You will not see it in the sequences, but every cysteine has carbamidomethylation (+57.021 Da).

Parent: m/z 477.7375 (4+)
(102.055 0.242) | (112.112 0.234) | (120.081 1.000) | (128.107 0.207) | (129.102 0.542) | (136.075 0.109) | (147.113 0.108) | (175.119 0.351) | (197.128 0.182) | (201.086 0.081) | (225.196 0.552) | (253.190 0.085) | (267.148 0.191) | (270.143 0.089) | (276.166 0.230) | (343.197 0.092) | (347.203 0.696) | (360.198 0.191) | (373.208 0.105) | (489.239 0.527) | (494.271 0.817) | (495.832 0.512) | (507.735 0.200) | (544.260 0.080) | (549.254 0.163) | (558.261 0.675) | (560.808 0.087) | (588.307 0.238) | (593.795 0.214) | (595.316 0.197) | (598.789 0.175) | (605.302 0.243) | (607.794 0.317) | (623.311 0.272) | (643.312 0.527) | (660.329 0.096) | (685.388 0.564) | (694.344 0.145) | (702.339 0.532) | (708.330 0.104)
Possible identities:
1. KPVCDREETVAEFATR (0.99)
Modified residues: only the fixed ones | Protein match: Coproporphyrinogen III oxidase (hemG, B9L5N9) | Stretches of unproven order: K1-E8
Peaks accounted for:
(102.055 0.242) imm E | (112.112 0.234) ? | (120.081 1.000) imm F | (128.107 0.207) ? | (129.102 0.542) ? | (136.075 0.109) ? | (147.113 0.108) ? | (175.119 0.351) y1 | (197.128 0.182) internal PV | (201.086 0.081) internal AE | (225.196 0.552) ? | (253.190 0.085) ? | (267.148 0.191) ? | (270.143 0.089) ? | (276.166 0.230) y2 | (343.197 0.092) ? | (347.203 0.696) y3 | (360.198 0.191) ? | (373.208 0.105) ? | (489.239 0.527) ? | (494.271 0.817) y4 | (495.832 0.512) ? | (507.735 0.200) b8++ | (544.260 0.080) ? | (549.254 0.163) b9-H2O++ | (558.261 0.675) b9++ | (560.808 0.087) ? | (588.307 0.238) ? | (593.795 0.214) ? | (595.316 0.197) ? | (598.789 0.175) b10-H2O++ | (605.302 0.243) y5-H2O | (607.794 0.317) b10++ | (623.311 0.272) y5 | (643.312 0.527) b11++ | (660.329 0.096) ? | (685.388 0.564) ? | (694.344 0.145) y6 | (702.339 0.532) ? | (708.330 0.104) ?

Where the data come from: Biological source: Nautilia sp. PV-1. enzyme=trypsin. Instrument for these spectra: Q Exactive HF.